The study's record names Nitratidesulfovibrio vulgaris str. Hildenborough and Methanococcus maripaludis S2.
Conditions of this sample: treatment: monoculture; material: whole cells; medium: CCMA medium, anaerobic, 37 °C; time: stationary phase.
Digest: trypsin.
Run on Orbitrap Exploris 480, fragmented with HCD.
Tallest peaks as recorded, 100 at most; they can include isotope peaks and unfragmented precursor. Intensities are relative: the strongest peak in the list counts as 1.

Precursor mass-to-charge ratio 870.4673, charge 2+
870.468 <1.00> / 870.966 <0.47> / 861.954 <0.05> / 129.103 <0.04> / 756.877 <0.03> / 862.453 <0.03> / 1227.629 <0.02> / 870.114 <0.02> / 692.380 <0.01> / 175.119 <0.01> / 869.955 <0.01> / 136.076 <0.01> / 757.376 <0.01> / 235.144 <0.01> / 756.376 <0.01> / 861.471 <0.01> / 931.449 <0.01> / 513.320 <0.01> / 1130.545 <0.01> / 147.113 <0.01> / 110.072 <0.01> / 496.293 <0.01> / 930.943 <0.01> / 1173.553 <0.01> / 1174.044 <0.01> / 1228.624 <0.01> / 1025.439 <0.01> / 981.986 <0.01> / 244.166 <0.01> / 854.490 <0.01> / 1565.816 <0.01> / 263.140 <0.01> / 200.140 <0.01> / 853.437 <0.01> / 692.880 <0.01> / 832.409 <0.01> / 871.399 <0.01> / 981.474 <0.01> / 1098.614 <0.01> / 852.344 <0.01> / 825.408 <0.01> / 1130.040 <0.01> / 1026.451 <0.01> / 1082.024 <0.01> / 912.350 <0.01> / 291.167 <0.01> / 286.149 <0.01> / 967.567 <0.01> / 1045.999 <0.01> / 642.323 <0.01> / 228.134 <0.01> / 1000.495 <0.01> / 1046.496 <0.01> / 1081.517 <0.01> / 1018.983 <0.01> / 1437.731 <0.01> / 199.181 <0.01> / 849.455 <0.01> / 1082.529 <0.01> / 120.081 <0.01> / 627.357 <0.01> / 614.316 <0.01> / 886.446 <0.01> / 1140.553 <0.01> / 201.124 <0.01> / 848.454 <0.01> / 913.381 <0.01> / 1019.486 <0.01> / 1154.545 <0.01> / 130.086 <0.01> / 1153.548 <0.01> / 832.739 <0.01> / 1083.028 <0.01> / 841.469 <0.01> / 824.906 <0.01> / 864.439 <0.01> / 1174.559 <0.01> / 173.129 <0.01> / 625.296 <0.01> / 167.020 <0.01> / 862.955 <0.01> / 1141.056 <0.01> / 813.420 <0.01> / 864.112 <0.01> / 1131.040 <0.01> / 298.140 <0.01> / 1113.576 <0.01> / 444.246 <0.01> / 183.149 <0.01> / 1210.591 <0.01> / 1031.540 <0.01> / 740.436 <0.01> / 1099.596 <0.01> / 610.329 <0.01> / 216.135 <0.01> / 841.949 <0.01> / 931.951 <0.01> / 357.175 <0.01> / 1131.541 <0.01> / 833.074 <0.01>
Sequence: NLEREMINLNPIQR (99%)
Molecular formula: C73H126N24O23S | Precursor mass error: +3.0 ppm | Intensity explained: 81% | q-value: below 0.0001 | Organism: Methanococcus maripaludis
Identified fragments: y1 175.119 | y4 513.320 | y5 627.357 | y6 740.436 | y7 854.490 | y8 967.567 | y9 1098.614 | y11++ 692.380 | b2 228.134 | b3 357.175 | b5 642.323 | b7 886.446 | b8 1000.495 | b9 1113.576 | b10 1227.629 | b10++ 614.316 | b12 1437.731 | b13 1565.816 | y2-NH3 286.149 | y4-NH3 496.293 | y5-NH3 610.329 | b5-NH3 625.296 | b10-NH3 1210.591 | a2 200.140 | parent-H2O++ 861.471 | parent-NH3++ 861.954 | parent++ 870.468 | y11++ isotope 692.880 | parent-NH3++ isotope 862.453 | parent-NH3++ 2nd isotope 862.955 | parent++ isotope 870.966 | b10 isotope 1228.624
Looks chimeric with: ISKDKTFTIADYAKLDFDEDSGK, charge 3, m/z 869.77; its peaks: y1 147.113 | b2 201.124 | y3 291.167 | b4 444.246 | y9 1025.439 | y10 1153.548